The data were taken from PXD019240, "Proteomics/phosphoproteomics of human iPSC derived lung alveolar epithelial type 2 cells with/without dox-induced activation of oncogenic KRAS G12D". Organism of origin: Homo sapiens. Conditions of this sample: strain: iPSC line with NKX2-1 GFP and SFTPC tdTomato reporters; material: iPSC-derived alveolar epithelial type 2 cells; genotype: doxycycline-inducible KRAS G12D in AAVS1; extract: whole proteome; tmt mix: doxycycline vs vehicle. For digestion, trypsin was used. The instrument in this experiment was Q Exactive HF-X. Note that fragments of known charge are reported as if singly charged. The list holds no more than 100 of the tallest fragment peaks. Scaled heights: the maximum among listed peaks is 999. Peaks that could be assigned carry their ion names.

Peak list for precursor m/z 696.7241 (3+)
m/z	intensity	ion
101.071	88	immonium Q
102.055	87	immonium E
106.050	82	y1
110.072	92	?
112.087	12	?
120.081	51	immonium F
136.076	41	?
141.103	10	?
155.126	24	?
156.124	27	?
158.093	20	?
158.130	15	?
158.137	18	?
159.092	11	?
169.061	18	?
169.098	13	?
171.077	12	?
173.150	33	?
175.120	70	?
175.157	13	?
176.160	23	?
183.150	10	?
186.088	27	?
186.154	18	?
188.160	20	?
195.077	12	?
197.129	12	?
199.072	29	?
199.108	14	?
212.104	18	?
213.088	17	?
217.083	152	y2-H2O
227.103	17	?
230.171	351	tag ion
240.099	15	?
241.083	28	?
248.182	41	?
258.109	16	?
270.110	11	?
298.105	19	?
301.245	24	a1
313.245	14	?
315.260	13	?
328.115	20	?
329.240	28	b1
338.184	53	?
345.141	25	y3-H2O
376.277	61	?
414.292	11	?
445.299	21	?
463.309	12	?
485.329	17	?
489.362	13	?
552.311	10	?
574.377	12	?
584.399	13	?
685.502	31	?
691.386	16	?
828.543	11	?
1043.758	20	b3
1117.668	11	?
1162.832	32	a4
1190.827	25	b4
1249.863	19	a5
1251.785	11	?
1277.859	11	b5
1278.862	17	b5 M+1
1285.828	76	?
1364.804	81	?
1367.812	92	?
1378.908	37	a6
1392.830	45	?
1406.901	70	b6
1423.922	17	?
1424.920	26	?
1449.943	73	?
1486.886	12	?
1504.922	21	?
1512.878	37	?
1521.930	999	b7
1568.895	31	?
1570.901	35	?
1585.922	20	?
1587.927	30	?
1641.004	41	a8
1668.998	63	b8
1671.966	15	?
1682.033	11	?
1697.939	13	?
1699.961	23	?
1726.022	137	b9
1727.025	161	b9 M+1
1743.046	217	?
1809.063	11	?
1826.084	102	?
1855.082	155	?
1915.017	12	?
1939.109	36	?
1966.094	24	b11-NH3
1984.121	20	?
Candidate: (+229.16)-VK(+229.16)K(+229.16)FSEDFGQES
Conf.: 0.99
Modifications: a TMT 6/10/11-plex tag on the N-terminus, a TMT 6/10/11-plex tag on K2 and a TMT 6/10/11-plex tag on K3
Formula: C86[13C]12H153N18[15N]3O28
Error: -0.1 ppm
Bond coverage: 9 of 11
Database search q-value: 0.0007
Protein: Vacuolar protein sorting-associated protein 4A (VPS4A, Q9UN37)
Position in protein: 426-437